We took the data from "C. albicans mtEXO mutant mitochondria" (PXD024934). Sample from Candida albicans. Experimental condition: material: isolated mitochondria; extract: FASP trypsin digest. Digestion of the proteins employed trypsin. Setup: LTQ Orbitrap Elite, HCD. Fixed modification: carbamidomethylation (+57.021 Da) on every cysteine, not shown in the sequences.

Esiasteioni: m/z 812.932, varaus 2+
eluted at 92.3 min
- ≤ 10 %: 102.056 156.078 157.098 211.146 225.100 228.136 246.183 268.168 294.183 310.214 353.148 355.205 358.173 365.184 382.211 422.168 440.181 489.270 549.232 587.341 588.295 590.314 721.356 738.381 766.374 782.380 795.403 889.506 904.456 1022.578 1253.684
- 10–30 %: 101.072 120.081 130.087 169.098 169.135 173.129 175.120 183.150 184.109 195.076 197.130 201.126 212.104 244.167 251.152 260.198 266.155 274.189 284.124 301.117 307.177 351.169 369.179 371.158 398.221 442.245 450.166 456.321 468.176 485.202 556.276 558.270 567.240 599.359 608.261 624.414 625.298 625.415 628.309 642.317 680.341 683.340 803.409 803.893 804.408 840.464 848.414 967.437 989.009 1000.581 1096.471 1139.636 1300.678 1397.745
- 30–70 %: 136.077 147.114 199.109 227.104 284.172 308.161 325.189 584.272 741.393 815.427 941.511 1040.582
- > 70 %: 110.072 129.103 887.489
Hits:
#1 NPIGNEIPSLTNEVK	secure, 99%
Molecular formula: C70H117N19O25
Calculated mass: 1623.8468 Da
Organism: Candida albicans
Neutral mass: 1623.849 Da
Fragment annotation:
| m/z | ion |
|---|---|
| 102.056 | imm. E |
| 129.103 | y1-H2O |
| 130.087 | y1-NH3 |
| 147.114 | y1 |
| 184.109 | a2 |
| 195.076 | b2-NH3 |
| 212.104 | b2 |
| 246.183 | y2 |
| 268.168 | internal PIG |
| 301.117 | internal GNE |
| 307.177 | b3-H2O |
| 308.161 | b3-NH3 |
| 325.189 | b3 |
| 365.184 | b4-NH3 |
| 382.211 | b4 |
| 489.270 | y4 |
| 590.314 | y5 |
| 625.298 | b6 |
| 642.317 | internal PSLTNE |
| 721.356 | b7-NH3 |
| 738.381 | b7 |
| 887.489 | y8 |
| 904.456 | b9-H2O |
| 1000.581 | y9 |
| 1300.678 | y12 |